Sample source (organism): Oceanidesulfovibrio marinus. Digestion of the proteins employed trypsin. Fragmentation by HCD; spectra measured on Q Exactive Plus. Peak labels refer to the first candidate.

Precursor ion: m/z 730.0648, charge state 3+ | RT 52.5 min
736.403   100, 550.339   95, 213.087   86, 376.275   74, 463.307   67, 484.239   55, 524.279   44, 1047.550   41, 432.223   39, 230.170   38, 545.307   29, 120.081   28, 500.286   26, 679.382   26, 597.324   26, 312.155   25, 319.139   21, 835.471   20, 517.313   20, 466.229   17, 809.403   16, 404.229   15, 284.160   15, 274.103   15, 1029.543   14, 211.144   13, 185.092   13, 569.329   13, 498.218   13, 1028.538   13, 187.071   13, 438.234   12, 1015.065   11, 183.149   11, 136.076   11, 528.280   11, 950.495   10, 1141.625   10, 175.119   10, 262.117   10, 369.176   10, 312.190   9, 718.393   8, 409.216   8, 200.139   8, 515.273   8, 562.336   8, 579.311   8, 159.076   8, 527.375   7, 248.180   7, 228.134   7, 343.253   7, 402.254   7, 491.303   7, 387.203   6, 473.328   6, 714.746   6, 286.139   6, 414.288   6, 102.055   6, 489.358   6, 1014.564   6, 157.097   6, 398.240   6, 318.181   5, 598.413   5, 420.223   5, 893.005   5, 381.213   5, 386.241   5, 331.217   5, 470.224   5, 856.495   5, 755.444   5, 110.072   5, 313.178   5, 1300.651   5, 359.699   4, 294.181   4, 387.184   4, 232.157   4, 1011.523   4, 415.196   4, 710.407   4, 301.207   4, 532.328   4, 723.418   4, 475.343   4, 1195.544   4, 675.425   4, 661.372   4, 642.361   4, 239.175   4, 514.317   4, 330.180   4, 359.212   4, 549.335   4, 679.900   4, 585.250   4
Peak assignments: 376.275: y1, 463.307: y2, 232.157: y2(2+), 550.339: y3, 679.382: y4, 736.403: y5, 835.471: y6, 950.495: y7, 1047.550: y8, 524.279: y8(2+), 318.181: b3, 432.223: b4, 545.307: b5, 642.361: b6, 755.444: b7, 856.495: b8, 1028.538: b10, 1141.625: b11, 532.328: y3-H2O, 661.372: y4-H2O, 718.393: y5-H2O, 359.699: y5-H2O(2+), 1029.543: y8-H2O, 515.273: y8-H2O(2+), 415.196: b4-NH3, 528.280: b5-NH3, 404.229: a4, 517.313: a5, 157.097: int VG, 159.076: int TG, 183.149: int IP-CO, 185.092: int PD-CO, 187.071: int GE, 200.139: int NI-CO, 211.144: int IP, 213.087: int PD, 228.134: int NI, 262.117: int FN, 274.103: int TGD, 286.139: int GDI, 294.181: int PLT-H2O, 312.155: int PDV, 312.190: int PLT, 319.139: int GFN, 369.176: int PDVG, 387.184: int LTGD, 484.239: int PLTGD, 498.218: int PDVGE, 585.250: int PDVGES, 597.324: int PLTGDI, 102.055: immonium E, 120.081: immonium F, 230.170: intact tag
Proposed sequence: IGFNIPLTGDIPDVGESSK[+229.1629]
Conf.: 99%
Modified residues: a TMT 6/10/11-plex tag on K19
Molecular formula: C95[13C]4H159N22[15N]O32
Share of listed intensity explained: 77%
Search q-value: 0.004
Protein match: ABC transporter substrate-binding protein (DQK91_13695, A0A6P1ZF97)
Protein positions: 26-44
Taxon: Oceanidesulfovibrio marinus
Precursor neutral mass: 2187.173 Da